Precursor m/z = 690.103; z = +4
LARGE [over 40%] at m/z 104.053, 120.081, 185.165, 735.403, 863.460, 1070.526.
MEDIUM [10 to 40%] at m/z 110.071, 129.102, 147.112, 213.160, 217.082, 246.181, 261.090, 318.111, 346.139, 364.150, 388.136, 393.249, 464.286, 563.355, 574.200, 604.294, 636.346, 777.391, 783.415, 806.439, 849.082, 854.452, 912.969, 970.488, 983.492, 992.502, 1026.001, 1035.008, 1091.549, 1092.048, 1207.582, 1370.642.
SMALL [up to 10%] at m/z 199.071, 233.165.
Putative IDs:
#1 LVDTFLEDVKNLYHSEAFSINFR	99%
Calculated mass: 2756.3810 Da | Intensity explained: 56% | Backbone bonds with an ion: 12 of 22 | Protein's organism: Bos taurus | Measured neutral mass: 2756.383 Da | Residues the ladder does not order: L1-V2, D3-F5, V9-L12, S19-R23
Assignments:
- Imm-H, 110.07
- Imm-F, 120.08
- a2, 185.17
- int(DT-H2O), 199.07
- b2, 213.16
- int(DT), 217.08
- int(DTF-H2O), 346.14
- int(DTF), 364.15
- y10^2, 604.29
- y5, 636.35
- y6, 783.42
- y21^3, 849.08
- y7, 854.45
- y15^2, 912.97
- y16^2, 970.49
- y8, 983.49
- y17-H2O^2, 1026.00
- y17^2, 1035.01
- y9, 1070.53
- y18^2, 1091.55
- y18^2 M+1, 1092.05
- y10, 1207.58
- y11, 1370.64

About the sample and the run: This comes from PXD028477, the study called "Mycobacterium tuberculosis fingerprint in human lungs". Species listed for the study: Homo sapiens and Mycobacterium tuberculosis H37Rv. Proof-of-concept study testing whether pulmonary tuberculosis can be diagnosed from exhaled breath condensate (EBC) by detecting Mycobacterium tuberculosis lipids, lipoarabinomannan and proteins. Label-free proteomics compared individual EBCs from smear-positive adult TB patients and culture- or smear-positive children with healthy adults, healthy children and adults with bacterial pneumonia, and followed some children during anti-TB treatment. Conditions of this sample: material: exhaled breath condensate; extract: total protein, trypsin digest. Proteolysis was carried out with trypsin. The data come from Q Exactive HF-X.